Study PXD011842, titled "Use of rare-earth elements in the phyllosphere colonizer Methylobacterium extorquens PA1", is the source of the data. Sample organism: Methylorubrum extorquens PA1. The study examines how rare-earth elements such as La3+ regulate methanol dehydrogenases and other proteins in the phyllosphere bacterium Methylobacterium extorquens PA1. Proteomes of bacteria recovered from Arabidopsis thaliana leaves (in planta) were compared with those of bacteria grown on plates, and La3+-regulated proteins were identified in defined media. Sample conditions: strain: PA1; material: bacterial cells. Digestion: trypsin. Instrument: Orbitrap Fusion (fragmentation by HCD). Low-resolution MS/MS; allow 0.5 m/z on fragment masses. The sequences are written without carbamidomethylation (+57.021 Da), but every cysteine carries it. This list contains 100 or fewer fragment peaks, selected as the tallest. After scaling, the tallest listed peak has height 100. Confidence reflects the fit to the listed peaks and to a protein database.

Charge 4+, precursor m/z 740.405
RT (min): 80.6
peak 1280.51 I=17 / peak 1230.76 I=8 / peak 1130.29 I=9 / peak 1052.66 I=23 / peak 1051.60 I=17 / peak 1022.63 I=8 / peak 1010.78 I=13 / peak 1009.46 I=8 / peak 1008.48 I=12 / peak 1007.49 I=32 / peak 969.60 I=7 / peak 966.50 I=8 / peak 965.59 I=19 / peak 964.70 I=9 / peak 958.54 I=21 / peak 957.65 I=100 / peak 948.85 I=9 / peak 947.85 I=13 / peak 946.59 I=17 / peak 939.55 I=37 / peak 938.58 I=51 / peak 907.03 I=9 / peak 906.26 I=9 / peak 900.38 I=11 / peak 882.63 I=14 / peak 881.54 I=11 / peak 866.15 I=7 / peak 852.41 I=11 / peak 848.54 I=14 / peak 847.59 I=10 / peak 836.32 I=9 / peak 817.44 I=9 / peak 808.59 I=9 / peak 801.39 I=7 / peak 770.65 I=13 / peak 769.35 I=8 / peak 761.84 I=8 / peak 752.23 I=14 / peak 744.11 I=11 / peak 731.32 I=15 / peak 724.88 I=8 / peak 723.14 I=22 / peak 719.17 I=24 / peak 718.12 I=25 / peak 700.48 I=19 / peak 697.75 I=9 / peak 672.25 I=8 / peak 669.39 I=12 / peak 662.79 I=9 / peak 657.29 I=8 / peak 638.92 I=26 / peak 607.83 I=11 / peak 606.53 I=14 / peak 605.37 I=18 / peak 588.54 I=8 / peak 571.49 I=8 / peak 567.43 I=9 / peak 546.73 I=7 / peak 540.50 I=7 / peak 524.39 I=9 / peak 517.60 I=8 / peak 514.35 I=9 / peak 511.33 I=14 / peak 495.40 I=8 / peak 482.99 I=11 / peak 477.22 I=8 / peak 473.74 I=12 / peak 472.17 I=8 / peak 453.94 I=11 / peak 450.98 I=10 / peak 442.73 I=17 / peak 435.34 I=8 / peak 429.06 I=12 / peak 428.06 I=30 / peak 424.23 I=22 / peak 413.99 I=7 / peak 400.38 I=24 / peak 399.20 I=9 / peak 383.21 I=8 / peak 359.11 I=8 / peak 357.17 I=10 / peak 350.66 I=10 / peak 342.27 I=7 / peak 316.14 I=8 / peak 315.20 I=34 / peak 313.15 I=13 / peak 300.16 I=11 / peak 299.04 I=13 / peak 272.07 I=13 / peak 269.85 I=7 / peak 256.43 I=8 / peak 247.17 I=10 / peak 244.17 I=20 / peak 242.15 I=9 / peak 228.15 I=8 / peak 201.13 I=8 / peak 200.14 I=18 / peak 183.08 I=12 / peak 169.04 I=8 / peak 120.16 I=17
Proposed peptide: GSKGELQFVVPSQVVVEFKDGAVSVQPK, probability 99%
Cleavages seen: 10 of 27; Protein match: Large ribosomal subunit protein uL6 (rplF, A9W4S5); Measured neutral mass: 2957.591 Da
What each peak is:
- 120.16: immonium F
- 244.17: y(2)+
- 450.98: y(9)++
- 540.50: y(5)-H2O+
- 588.54: y(11)++
- 657.29: y(6)+
- 700.48: b(7)+
- 752.23: y(14)++
- 847.59: b(8)+
- 938.58: b(27)+++
- 946.59: b(9)+
- 957.65: y(18)++
- 1007.49: y(19)++
- 1130.29: y(21)++